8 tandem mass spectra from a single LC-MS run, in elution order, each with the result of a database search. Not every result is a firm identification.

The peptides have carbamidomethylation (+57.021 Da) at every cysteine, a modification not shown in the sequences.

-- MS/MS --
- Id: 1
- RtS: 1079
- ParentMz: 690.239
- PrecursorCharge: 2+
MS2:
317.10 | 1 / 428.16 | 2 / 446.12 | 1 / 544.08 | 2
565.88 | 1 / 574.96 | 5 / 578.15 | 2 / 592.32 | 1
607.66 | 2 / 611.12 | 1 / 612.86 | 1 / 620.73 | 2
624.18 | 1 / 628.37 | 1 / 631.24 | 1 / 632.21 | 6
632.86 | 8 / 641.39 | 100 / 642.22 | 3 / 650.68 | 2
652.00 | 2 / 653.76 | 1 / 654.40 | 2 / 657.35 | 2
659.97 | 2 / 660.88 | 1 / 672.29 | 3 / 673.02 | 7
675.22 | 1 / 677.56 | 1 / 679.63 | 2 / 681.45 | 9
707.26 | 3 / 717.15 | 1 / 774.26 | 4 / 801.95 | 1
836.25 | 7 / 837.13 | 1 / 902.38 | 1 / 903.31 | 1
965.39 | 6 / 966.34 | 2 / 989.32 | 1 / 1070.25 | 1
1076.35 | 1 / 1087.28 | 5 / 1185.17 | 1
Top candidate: GHPSAGAEEEGGS[Phospho]D
Assignment confidence: secure, 99%
PTMs: phosphorylation on S13
Bond coverage: 4 of 13
Protein: Eukaryotic translation initiation factor 3 subunit B (Eif3b, Q8JZQ9)
Location: 108-121
Protein's organism: Mus musculus
Stretches of unproven order: G1-A7, G11-D14
Peak assignments:
446.12	y5-H3PO4
578.15	b7
641.39	parent-H3PO4 2+
673.02	y6
681.45	parent-H2O 2+
707.26	b8
836.25	b9
837.13	b9 isotope
903.31	y10-H3PO4
965.39	b10
966.34	b10 isotope
1087.28	y12-H3PO4

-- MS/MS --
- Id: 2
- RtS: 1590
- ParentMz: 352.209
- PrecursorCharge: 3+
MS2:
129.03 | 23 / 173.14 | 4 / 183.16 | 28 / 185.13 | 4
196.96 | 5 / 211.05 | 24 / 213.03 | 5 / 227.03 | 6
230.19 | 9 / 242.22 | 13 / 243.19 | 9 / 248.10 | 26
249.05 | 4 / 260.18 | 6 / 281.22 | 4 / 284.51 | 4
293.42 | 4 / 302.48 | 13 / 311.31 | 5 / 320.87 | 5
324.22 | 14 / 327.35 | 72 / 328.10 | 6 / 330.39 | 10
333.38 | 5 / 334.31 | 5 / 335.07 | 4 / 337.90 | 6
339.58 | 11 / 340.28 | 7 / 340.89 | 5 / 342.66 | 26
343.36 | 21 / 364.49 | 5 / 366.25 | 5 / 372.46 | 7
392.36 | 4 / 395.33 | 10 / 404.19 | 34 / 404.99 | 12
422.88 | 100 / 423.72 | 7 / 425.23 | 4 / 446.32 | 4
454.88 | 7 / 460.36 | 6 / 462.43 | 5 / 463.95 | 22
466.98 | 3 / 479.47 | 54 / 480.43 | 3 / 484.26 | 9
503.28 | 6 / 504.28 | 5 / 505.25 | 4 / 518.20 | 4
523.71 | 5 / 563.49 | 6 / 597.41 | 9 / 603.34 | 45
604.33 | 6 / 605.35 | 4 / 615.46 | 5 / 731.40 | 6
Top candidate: PILKPEETK
Assignment confidence: secure, 99%
PTMs: none
Bond coverage: 6 of 8
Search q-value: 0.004
Protein: Serine/threonine-protein kinase LMTK2 (Lmtk2, Q3TYD6)
Location: 804-812
Protein's organism: Mus musculus
Stretches of unproven order: P5-E6, T8-K9
Peak assignments:
129.03	y1-H2O
183.16	a2
211.05	b2
230.19	y2-H2O
248.10	y2
302.48	y5 2+
324.22	b3
339.58	b6 2+
366.25	y6 2+
395.33	b7-H2O 2+
404.19	b7 2+
422.88	y7 2+
479.47	y8 2+
603.34	y5
604.33	y5 isotope
731.40	y6

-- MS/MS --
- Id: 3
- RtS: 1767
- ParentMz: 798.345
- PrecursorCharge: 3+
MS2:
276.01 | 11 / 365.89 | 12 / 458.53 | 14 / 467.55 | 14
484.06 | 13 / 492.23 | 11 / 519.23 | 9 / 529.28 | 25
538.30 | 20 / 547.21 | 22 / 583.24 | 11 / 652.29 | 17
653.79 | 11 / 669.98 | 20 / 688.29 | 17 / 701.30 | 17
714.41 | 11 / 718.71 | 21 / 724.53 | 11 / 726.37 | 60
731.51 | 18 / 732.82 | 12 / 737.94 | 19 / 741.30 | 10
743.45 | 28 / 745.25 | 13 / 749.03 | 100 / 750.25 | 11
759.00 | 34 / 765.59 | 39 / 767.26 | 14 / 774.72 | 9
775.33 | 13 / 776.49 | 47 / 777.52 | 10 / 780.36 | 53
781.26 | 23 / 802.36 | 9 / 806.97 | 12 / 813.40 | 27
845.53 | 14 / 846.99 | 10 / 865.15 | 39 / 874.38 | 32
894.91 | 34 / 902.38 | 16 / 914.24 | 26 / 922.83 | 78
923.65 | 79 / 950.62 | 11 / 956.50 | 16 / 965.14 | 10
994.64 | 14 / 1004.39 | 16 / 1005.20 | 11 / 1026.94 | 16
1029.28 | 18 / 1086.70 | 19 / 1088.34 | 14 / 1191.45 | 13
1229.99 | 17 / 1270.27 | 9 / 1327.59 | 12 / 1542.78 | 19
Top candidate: TGGPAYGPSS[Phospho]DPSTASETESEKR with an M+2 precursor
Assignment confidence: outside chance, 35%
Alternative assignments: TGGPAYGPSSDPS[Phospho]TASETESEKR with an M+2 precursor, outside chance, 20%; TGGPAYGPSSDPST[Phospho]ASETESEKR with an M+2 precursor, outside chance, 10%; TGGPAYGPSSDPSTAS[Phospho]ETESEKR with an M+2 precursor, outside chance, 10%
Same sequence; the site is what is uncertain.
Peak assignments (first sequence):
519.23	y4
529.28	b6-H2O
547.21	b6
701.30	b8
718.71	y13 2+
726.37	y20 3+
745.25	y21 3+
802.36	y14 2+
874.38	y17-H3PO4 2+
922.83	y17 2+
1004.39	y18 2+
1088.34	y20 2+

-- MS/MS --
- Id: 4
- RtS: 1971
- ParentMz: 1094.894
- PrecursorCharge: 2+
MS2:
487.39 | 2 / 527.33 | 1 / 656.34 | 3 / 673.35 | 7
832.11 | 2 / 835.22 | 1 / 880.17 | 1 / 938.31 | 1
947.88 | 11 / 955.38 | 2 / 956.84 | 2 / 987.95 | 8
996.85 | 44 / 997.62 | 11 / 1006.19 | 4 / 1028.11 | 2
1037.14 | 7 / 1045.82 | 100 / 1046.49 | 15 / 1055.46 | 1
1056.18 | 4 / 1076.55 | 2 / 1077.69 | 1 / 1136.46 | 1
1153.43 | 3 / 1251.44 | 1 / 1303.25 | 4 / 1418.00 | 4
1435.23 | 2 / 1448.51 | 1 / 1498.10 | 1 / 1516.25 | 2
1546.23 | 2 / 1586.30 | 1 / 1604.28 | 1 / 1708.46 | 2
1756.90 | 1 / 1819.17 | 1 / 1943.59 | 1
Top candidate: RQELES[Phospho]DS[Phospho]ES[Phospho]DGELQAR
Assignment confidence: secure, 98%
PTMs: phosphorylation on S6, phosphorylation on S8 and phosphorylation on S10
Bond coverage: 4 of 16
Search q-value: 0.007
Protein: Histone-lysine N-methyltransferase SETD2 (Setd2, E9Q5F9)
Location: 1382-1398
Protein's organism: Mus musculus
Stretches of unproven order: R1-L4, E5-D11, G12-E13, L14-Q15, A16-R17
Peak assignments:
487.39	y4
527.33	b4
673.35	y6
1045.82	parent-H3PO4 2+
1136.46	b9-H3PO4
1153.43	y10-H3PO4
1303.25	b10-H3PO4
1943.59	b15

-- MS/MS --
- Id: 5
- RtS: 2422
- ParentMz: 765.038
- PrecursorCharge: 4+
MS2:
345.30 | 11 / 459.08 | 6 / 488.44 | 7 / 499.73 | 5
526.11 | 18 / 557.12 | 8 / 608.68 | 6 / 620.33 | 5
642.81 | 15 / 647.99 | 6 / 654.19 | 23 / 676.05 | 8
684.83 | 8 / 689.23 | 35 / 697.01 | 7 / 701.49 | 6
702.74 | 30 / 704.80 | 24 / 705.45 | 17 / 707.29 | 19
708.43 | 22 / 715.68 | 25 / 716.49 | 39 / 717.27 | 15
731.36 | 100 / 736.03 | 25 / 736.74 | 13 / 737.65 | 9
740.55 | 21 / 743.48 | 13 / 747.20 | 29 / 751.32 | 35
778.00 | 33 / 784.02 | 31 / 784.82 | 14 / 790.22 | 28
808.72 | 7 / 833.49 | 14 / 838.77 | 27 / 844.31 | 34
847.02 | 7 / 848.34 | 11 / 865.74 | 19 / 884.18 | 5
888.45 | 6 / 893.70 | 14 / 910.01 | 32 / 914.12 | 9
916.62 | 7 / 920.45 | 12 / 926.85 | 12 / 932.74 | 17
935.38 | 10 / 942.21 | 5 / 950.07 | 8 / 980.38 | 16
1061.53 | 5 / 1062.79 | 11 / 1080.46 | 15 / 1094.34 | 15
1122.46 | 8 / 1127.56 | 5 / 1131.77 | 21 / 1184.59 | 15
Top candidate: S[Phospho]HSDNDRPNCS[Phospho]WNTQYSSAYYTSR with an M+1 precursor
Assignment confidence: outside chance, 35%
Alternative assignments: SHS[Phospho]DNDRPNCS[Phospho]WNTQYSSAYYTSR with an M+1 precursor, outside chance, 25%; S[Phospho]HS[Phospho]DNDRPNCSWNTQYSSAYYTSR with an M+1 precursor, outside chance, 20%
Same sequence; the site is what is uncertain.
Protein: Isoform 3 of Serine/arginine-rich splicing factor 10 (Srsf10, Q9R0U0-3)
Location: 158-181
Protein's organism: Mus musculus
Peak assignments (first sequence):
345.30	y5 2+
526.11	y4
689.23	y5
708.43	b16 3+
715.68	b11 2+
736.03	b6
740.55	parent-H3PO4 4+
808.72	b12 2+
844.31	b20 3+
848.34	y14-H3PO4 2+
865.74	b13 2+
888.45	y14-H2O 2+
980.38	b15 2+
1184.59	b19 2+

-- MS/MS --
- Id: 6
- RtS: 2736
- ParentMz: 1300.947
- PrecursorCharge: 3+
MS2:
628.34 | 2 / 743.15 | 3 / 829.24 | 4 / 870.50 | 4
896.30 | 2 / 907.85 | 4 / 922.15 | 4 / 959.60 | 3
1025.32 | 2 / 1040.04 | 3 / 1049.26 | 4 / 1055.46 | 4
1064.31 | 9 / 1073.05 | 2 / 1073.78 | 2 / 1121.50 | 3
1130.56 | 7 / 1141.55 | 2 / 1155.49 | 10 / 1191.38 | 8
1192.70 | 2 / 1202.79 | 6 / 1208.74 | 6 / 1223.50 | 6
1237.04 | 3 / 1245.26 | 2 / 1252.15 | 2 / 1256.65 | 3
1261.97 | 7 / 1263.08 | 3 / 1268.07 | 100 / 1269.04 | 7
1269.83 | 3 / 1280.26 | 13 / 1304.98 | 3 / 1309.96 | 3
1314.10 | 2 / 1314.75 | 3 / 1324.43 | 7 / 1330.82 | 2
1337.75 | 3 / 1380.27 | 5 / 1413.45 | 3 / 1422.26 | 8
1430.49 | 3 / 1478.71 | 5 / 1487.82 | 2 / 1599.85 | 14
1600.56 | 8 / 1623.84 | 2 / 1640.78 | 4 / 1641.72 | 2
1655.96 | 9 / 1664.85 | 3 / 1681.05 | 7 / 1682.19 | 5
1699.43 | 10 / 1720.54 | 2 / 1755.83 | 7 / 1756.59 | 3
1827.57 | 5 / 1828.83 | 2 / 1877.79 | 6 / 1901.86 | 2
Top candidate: LYKS[Phospho]EPELTTVAEVDESNGEEKSEPVSETEAPVVK with an M+1 precursor
Assignment confidence: probable, 90%
PTMs: phosphorylation on S4
Bond coverage: 8 of 34
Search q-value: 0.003
Protein: Pleckstrin homology domain containing, family A member 5 (Plekha5, E9Q6H8)
Location: 972-1006
Protein's organism: Mus musculus
Stretches of unproven order: L1-S4, P6-T9, T10-V11, A12-V14, E16-E24, P25-V26, S27-K35
Peak assignments:
959.60	y9
1064.31	y20-H2O 2+ or y20-NH3 2+
1130.56	y21 2+
1141.55	b9
1155.49	y11
1268.07	parent-H3PO4 3+
1280.26	y24 2+
1314.75	b12-H3PO4
1380.27	y26 2+
1599.85	y30 2+
1623.84	b14-NH3
1640.78	b14
1641.72	b14 isotope
1655.96	y31-H2O 2+
1664.85	y31 2+
1681.05	b31-H3PO4 2+
1699.43	y32-H3PO4 2+
1755.83	b15

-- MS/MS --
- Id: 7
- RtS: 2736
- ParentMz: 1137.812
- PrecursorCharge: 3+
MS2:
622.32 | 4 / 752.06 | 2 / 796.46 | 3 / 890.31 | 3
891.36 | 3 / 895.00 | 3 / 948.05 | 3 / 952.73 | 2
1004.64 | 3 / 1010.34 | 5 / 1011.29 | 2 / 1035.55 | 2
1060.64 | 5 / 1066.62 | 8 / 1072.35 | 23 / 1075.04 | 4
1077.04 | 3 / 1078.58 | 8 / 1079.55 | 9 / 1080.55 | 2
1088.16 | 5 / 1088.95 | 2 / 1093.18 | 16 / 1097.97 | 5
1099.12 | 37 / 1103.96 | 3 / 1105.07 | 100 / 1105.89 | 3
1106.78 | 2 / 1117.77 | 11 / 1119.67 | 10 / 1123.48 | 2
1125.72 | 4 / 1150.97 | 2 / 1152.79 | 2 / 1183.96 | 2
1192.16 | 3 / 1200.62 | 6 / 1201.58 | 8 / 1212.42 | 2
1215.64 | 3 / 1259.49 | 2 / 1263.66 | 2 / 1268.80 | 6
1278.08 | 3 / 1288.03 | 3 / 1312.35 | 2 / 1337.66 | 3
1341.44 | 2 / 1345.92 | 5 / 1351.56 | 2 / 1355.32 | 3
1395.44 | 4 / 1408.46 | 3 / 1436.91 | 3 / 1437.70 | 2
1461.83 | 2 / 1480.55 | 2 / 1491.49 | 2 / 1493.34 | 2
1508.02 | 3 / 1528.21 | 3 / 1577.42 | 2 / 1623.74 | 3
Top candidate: TRNS[Phospho]GIWDS[Phospho]PELDRNPAEEASSSEPAGSYK with an M+1 precursor
Assignment confidence: favoured, 70%
Alternative assignments: T[Phospho]RNSGIWDS[Phospho]PELDRNPAEEASSSEPAGSYK with an M+1 precursor, outside chance, 25%
Same sequence; the site is what is uncertain.
Protein: Rho guanine nucleotide exchange factor 11 (Arhgef11, Q68FM7)
Location: 1318-1347
Protein's organism: Mus musculus
Peak assignments (first sequence):
622.32	y6
948.05	y18 2+
1004.64	y19 2+
1010.34	b8
1011.29	b8 isotope
1035.55	b17 2+
1079.55	b9-H3PO4
1080.55	b9-H3PO4 isotope
1105.07	parent-H3PO4 3+
1117.77	y21 2+
1150.97	b20-H3PO4 2+
1212.42	y12
1341.44	y13
1351.56	y24 2+
1436.91	y26 2+
1528.21	y28-H3PO4 2+
1577.42	y28 2+
1623.74	y16

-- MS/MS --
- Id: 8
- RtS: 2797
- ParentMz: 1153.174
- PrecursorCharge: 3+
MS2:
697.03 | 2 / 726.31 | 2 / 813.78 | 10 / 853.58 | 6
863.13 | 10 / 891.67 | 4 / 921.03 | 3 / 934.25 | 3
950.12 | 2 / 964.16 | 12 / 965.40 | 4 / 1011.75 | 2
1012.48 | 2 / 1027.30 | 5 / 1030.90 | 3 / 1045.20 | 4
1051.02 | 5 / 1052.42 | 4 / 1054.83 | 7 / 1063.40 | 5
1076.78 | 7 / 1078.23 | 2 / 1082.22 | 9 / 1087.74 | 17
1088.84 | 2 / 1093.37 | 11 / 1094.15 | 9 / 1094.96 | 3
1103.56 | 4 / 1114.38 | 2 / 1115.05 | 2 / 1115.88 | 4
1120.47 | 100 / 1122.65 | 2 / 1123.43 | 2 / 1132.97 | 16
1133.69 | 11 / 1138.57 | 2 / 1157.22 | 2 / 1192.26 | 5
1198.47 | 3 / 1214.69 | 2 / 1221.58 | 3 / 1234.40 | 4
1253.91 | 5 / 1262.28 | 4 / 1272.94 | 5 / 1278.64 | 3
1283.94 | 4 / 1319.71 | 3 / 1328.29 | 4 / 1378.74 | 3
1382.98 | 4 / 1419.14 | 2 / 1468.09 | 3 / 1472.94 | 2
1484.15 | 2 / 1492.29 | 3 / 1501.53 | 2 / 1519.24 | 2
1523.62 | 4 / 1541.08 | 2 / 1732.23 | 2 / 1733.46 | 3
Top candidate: LNS[Phospho]QES[Phospho]DEEPQISDVPHISKGDMAAQITTR with an M+1 precursor
Assignment confidence: probable, 90%
PTMs: phosphorylation on S3 and phosphorylation on S6
Bond coverage: 9 of 29
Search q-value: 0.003
Protein: Microtubule-actin cross-linking factor 1, isoforms 1/2/3/4 (Macf1, Q9QXZ0)
Location: 3080-3109
Protein's organism: Mus musculus
Stretches of unproven order: L1-D7, P10-I12, S13-D14, P16-I18, K20-D22, M23-Q26, I27-R30
Peak assignments:
813.78	y15 2+
863.13	y16 2+
891.67	y8
934.25	b7
964.16	y18 2+
1120.47	parent-H3PO4 3+
1132.97	y21 2+
1133.69	b19 2+
1192.26	b9
1234.40	b22-H3PO4 2+
1262.28	y23 2+
1278.64	y12
1484.15	b26 2+

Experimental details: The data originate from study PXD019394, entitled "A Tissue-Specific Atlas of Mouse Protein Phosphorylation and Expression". Sample species: Mus musculus. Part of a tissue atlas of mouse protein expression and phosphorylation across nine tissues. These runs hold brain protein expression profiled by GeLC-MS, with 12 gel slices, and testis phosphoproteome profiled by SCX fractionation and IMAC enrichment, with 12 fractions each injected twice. Recorded for this sample: run type: fraction series; material: testis; extract: phosphopeptides, SCX-IMAC enrichment; fraction: 8. Proteolysis: trypsin. Recorded with CID fragmentation (instrument: LTQ Orbitrap). The fragment scans are low resolution (about ±0.5 m/z).